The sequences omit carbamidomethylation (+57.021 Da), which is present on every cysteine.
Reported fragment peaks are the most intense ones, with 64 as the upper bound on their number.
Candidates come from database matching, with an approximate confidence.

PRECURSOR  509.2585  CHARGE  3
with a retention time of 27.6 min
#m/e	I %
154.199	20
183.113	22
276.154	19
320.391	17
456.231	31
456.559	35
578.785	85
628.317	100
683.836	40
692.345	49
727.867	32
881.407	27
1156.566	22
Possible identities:
- AAQVSELERHEEK | high
Modifications: none | Formula: C63H104N20O24 | Backbone bonds with an ion: 5 of 12 | Organism: Hypsibius exemplaris | Residues the ladder does not order: S5-E11, E12-K13
Peak annotations:
m/z 276.154: y2
m/z 578.785: y9++
m/z 628.317: y10++
m/z 683.836: y11-NH3++
m/z 692.345: y11++
m/z 727.867: y12++
m/z 1156.566: y9

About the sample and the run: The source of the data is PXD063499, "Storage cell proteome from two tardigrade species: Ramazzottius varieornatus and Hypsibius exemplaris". Species listed for the study: Ramazzottius varieornatus and Hypsibius exemplaris. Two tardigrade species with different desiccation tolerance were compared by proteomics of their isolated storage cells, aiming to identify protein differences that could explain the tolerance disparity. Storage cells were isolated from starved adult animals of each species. Storage cells from 100 starved adults per replicate isolated in HBSS, filtered (35 µm), processed with iST kit (lysis, trypsin digestion); nanoLC C18 120 min gradient, Orbitrap Exploris 480 with FAIMS (CV -45/-60), DDA HCD. Recorded for this sample: material: storage cells; treatment: starved 48 h. Peptides were produced with trypsin as the protease. The spectra come from Orbitrap Exploris 480, and fragmentation was by HCD.